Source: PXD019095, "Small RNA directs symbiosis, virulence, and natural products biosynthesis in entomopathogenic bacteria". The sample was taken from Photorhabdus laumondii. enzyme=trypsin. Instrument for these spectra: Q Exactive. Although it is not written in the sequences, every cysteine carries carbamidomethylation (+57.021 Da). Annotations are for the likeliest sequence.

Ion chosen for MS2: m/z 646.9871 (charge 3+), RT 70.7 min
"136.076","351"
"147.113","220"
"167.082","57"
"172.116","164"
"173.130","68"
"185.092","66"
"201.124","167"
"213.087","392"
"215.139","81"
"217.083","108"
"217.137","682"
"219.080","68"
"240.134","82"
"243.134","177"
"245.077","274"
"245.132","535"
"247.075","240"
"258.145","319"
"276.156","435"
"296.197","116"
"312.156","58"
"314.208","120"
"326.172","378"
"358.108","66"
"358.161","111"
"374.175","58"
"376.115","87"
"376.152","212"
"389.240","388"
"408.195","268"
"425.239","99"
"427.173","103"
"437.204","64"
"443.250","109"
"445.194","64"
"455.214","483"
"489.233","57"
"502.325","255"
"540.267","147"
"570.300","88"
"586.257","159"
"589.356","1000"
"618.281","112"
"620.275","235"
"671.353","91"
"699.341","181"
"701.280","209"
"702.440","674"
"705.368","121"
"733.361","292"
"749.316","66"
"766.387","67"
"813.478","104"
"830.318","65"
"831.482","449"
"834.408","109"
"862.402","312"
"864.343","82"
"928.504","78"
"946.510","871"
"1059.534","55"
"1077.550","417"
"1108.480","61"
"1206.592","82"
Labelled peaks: imm(Y) 136.076, y1 147.113, int LS-CO 173.130, int PD-CO 185.092, int LS 201.124, int PD 213.087, int LE-CO 215.139, int DE-CO 217.083, a2 217.137, int MD-CO 219.080, int LE 243.134, int DE 245.077, b2 245.132, int MD 247.075, y2-H2O 258.145, y2 276.156, int LSL-H2O 296.197, int LSL 314.208, int PDL 326.172, int EMD-H2O 358.108, int DLE 358.161, int LEM 374.175, int EMD 376.115, int YPD 376.152, y3 389.240, b3 408.195, int ELSL 443.250, int DELS 445.194, int PDLE 455.214, int LYPD 489.233, y4 502.325, int PDLEM 586.257, y5 589.356, b5 620.275, int PDLEMD 701.280, y6 702.440, a6 705.368, b6 733.361, y13++ 766.387, y7-H2O 813.478, y7 831.482, a7 834.408, b7 862.402, y8-H2O 928.504, y8 946.510, y9-H2O 1059.534, y9 1077.550, b9 1108.480, y10 1206.592
Hits: {"MLYPDLEMDELSLIEK": "99%"}
Formula: C86H139N17O29S2 | Mass error: +1.5 ppm | Share of listed intensity explained: 89% | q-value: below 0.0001 | Species: Photorhabdus laumondii